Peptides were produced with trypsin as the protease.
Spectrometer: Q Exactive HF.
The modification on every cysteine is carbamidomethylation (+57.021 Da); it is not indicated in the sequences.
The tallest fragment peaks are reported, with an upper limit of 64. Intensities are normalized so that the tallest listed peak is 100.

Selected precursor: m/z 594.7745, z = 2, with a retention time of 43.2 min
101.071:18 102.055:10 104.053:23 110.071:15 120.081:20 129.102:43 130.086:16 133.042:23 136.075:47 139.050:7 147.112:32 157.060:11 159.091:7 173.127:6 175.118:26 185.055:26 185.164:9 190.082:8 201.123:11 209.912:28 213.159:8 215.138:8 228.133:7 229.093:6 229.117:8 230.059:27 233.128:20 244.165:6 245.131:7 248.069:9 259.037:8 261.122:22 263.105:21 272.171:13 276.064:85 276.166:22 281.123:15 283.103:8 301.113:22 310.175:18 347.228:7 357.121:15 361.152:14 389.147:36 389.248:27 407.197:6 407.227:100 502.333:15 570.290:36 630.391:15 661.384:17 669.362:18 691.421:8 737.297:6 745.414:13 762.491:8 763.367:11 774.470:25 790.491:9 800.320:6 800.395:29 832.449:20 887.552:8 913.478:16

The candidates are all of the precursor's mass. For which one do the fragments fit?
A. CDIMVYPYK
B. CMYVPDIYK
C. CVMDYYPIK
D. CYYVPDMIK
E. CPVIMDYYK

The answer is A. Compare the matched b and y ions: 9 for A, 2 for B, 1 for C, 1 for D and 2 for E.

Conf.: 0.99
Ion assignments:
147.112 → y1+
310.175 → y2+
407.227 → y3+
570.290 → y4+
669.362 → y5+
800.395 → y6+
913.478 → y7+
276.064 → b2+
389.147 → b3+
129.102 → y1-H2O+
130.086 → y1-NH3+
133.042 → a1+
248.069 → a2+
361.152 → a3+
201.123 → int. DI-CO
229.117 → int. DI
233.128 → int. YP-CO
245.131 → int. IM
261.122 → int. YP
104.053 → imm M
136.075 → imm Y